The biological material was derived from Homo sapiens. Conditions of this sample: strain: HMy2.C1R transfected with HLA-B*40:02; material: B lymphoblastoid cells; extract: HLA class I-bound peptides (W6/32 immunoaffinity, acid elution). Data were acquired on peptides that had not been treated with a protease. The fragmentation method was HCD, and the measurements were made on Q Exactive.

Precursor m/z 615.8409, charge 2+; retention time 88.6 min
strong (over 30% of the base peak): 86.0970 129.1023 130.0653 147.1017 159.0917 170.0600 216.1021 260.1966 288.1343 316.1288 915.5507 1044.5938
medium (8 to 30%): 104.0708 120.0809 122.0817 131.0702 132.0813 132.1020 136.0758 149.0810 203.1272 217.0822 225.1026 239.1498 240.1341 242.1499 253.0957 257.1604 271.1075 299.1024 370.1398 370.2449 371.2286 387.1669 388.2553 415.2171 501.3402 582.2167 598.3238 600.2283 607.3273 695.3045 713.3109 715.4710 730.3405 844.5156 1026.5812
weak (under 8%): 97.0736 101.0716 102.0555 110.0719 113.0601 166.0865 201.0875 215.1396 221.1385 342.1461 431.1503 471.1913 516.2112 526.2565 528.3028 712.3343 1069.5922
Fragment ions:
132.1020 y1 +I
260.1966 y2 +K
388.2553 y3 +Q
501.3402 y4 +I
715.4710 y6 +TI
844.5156 y7 +E
915.5507 y8 +A
1044.5938 y9 +E
316.1288 b2 +WE
387.1669 b3 +A
516.2112 b4 +E
730.3405 b6 +TI
370.2449 y3-H2O
371.2286 y3-NH3
1026.5812 y9-H2O
712.3343 b6-H2O
288.1343 a2
607.3273 prec-NH3++
201.0875 EA internal
215.1396 TI internal
242.1499 IQ internal
257.1604 QK internal
415.2171 AETI internal
86.0970 immonium L/I
101.0716 immonium Q
102.0555 immonium E
159.0917 immonium W
Proposed sequence: WEAETIIQKI
Est. probability: 0.99
Formula: C57H91N13O17
Calculated monoisotopic mass: 1229.6656 Da
Bonds covered: 8 of 9
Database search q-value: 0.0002
From protein: Phosphatidylinositol 3,4,5-trisphosphate 5-phosphatase 1 (INPP5D, Q92835)
Species: Homo sapiens
Order taken from the database: T5-I6